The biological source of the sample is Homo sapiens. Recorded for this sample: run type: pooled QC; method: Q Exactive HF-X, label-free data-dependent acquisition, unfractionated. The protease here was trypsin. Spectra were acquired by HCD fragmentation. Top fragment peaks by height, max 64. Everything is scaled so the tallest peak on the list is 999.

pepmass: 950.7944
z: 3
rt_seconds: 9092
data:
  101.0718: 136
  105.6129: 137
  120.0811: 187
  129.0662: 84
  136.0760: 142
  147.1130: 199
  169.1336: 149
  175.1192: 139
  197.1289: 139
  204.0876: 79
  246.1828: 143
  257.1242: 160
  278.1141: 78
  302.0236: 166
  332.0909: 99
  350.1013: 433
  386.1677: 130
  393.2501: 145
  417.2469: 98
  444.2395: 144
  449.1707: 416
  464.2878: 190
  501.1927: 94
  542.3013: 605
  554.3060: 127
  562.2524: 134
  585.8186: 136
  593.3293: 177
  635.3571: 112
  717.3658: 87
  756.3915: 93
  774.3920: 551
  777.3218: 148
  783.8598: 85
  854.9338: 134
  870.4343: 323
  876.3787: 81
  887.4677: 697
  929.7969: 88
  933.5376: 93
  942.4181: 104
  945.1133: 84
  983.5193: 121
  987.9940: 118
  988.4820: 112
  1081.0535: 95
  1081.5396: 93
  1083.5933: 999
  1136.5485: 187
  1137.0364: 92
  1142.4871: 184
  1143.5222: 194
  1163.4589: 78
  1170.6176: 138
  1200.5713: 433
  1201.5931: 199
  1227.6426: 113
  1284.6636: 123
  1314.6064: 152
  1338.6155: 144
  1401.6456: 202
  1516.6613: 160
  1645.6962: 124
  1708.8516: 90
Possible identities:
1. DSM(ox)VIQWHEPVNNGGSPVIGYHLER	0.99
Modified residues: oxidation on M3
Monoisotopic mass: 2849.3555 Da
Precursor error: +2.1 ppm
Bonds covered: 17 of 24
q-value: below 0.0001
From protein: Titin (TTN, Q8WZ42)
Neutral mass: 2849.361 Da
Annotated peaks:
y9	1083.5933
y7	887.4677
y9^2+	542.3013
y6	774.3920
b3	350.1013
b4	449.1707
y7-NH3	870.4343
y21^2+	1201.5931
y20-NH3^2+	1136.5485
b9	1142.4871
int(PV-CO)	169.1336
b11	1338.6155
y7^2+	444.2395
Y immonium	136.0760
int(PV)	197.1289
y1	175.1192
y10	1170.6176
y10^2+	585.8186
Q immonium	101.0718
y16^2+	854.9338
b5	562.2524
y4	554.3060
y12	1284.6636
y18^2+	987.9940
y11	1227.6426
b3-H2O	332.0909
y3	417.2469
y19^2+	1081.0535
y6-H2O	756.3915
y16	1708.8516
y5	717.3658
b13^2+	783.8598
parent-NH3^3+	945.1133
b7	876.3787